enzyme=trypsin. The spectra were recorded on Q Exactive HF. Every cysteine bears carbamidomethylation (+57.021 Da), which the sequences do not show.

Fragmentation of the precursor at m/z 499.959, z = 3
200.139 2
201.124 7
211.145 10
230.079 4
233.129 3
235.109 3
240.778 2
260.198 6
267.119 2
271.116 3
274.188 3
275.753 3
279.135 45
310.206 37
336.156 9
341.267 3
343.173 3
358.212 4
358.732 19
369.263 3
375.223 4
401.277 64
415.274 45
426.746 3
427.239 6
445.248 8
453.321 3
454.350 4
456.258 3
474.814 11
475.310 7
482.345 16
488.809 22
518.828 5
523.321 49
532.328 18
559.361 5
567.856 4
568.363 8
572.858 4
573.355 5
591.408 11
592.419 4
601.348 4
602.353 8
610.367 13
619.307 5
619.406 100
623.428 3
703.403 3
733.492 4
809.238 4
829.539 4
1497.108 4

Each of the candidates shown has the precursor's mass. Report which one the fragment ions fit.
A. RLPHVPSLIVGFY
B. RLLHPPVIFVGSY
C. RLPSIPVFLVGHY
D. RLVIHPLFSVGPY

Answer: D
Tally of matched b and y ions: 0 for A, 0 for B, 0 for C and 12 for D.

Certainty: near certain, 99%
Ion assignments:
279.135 → y(2)
336.156 → y(3)
369.263 → b(3)
482.345 → b(4)
619.406 → b(5)
310.206 → b(5)++
358.732 → b(6)++
829.539 → b(7)
415.274 → b(7)++
488.809 → b(8)++
532.328 → b(9)++
610.367 → b(11)++
523.321 → b(9)-H2O++
572.858 → b(10)-H2O++
341.267 → a(3)
454.350 → a(4)
591.408 → a(5)
211.145 → internal PL
235.109 → internal FS
358.212 → internal PLF
445.248 → internal PLFS
573.355 → b(10)-H2O++ isotope